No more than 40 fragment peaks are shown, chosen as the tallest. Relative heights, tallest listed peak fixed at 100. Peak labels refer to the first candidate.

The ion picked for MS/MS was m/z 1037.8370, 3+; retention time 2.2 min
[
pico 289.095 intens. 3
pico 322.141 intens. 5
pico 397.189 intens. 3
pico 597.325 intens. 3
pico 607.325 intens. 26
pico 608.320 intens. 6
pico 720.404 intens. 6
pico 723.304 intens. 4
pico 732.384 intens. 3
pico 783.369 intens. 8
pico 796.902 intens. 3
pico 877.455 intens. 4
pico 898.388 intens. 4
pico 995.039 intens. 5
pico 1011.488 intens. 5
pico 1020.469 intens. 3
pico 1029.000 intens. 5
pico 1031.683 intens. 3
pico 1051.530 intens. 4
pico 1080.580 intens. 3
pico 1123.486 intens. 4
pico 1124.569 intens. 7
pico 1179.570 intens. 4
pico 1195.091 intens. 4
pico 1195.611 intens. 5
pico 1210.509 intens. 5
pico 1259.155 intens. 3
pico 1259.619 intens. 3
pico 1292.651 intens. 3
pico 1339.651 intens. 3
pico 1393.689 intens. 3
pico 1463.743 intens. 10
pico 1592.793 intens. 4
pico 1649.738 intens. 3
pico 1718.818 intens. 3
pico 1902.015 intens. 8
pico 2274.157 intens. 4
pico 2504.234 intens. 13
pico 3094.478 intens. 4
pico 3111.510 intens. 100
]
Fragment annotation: {"b3": 322.141, "b6": 723.304, "y13^2": 732.384, "y7": 783.369, "y14^2": 796.902, "y8": 898.388, "y9": 1011.488, "b10": 1123.486, "y10": 1124.569, "y22^2": 1195.091, "b11": 1210.509, "y13": 1463.743, "y14": 1592.793, "y17": 1902.015, "y21": 2274.157, "p": 3111.510}
First choice: YASIC[+57.0215]QDN[+0.9840]GLSPIVEPEILLDGEHGIDR, probability 0.75

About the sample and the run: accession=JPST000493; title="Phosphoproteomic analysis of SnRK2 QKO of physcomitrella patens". Sample details: organism: Physcomitrella patens. The sample was digested using trypsin. The instrument was TripleTOF 5600.